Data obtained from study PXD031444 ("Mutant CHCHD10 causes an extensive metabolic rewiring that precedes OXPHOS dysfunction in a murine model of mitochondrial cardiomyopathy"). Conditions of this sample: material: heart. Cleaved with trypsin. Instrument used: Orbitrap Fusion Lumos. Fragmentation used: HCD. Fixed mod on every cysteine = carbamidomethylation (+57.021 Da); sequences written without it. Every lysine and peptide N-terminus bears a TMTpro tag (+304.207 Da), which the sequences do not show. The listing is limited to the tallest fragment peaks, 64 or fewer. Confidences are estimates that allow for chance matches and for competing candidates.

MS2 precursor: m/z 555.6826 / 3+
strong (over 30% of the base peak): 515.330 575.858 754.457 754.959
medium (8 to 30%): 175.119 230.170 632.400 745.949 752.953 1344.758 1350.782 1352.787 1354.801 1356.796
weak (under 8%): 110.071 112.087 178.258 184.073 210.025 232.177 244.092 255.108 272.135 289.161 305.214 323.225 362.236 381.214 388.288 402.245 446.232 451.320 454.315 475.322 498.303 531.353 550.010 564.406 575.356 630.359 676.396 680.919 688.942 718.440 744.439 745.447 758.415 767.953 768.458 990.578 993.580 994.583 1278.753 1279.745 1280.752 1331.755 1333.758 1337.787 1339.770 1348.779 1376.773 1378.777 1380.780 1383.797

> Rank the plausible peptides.
GIKQDLINR 99%

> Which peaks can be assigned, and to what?
175.12: y1; 289.16: y2; 402.25: y3; 515.33: y4; 630.36: y5; 758.42: y6; 362.24: b1; 475.32: b2; 454.32: b3^2; 575.86: b5^2; 632.40: b6^2; 688.94: b7^2; 272.14: y2-17; 498.30: y4-17; 550.01: p-17^3; 676.40: int KQD; 112.09: R-17 immonium; 305.21: cleaved tag

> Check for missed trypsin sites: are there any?
Yes; the enzyme missed 1, after K3.

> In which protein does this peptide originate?
SAP domain-containing ribonucleoprotein (Sarnp, Q9D1J3), residues 29 to 37.

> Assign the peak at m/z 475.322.
The signal at m/z 475.322 is annotated b2: the first 2 residues (GI), charge 1+.

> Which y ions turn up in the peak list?
y1, y2, y3, y4, y5 and y6.